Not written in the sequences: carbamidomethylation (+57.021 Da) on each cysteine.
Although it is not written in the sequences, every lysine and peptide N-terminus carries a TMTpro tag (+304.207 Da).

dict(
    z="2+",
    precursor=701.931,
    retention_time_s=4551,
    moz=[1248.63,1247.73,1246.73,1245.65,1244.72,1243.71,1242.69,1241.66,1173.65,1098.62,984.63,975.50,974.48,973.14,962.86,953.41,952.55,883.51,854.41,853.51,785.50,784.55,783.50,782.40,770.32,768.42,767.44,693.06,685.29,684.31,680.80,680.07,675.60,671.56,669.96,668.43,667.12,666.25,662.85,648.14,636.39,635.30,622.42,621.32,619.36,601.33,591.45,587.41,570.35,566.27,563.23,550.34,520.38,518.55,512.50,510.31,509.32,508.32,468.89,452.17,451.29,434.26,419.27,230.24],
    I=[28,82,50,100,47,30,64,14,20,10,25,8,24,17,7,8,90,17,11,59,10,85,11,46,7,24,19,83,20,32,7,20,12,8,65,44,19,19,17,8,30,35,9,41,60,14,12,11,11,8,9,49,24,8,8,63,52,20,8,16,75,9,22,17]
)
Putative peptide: NTVYAVK
Est. probability: 99%
PTMs: only the fixed ones | Monoisotopic mass: 1401.8477 Da | Matched intensity: 42% | Backbone bonds with an ion: 6 of 6 | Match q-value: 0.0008 | Protein: Interleukin-1 receptor-associated kinase 1 (IRAK1, P51617) | Protein positions: 233-239 | Organism: Homo sapiens | Precursor neutral mass: 1401.847 Da | Residues whose order the peaks leave open: none
Peak identities:
419.27: b1
434.26: y1-NH3
451.29: y1
452.17: y1 iso1
520.38: b2
550.34: y2
591.45: a3
601.33: b3-H2O
619.36: b3
621.32: y3
622.42: y3 iso1
693.06: precursor-H2O²⁺
767.44: y4-NH3
782.40: b4
783.50: b4 iso1
784.55: y4
785.50: y4 iso1
853.51: b5
854.41: b5 iso1
883.51: y5
952.55: b6
953.41: b6 iso1
984.63: y6

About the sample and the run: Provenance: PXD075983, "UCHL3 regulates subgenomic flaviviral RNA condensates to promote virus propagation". Organism of origin: Homo sapiens. Experimental condition: strain: HEK293; material: streptavidin pulldown of cell lysate; extract: biotinylated proteins (BASU proximity labelling, streptavidin enrichment); mixed conditions: ZIKV sfRNA-BoxB or control RNA motif, Zika virus or mock infection. Digestion of the proteins employed trypsin. The peptide ions were fragmented by CID; the mass spectrometer was Q Exactive HF. Expect fragment mass errors of up to 0.5 m/z.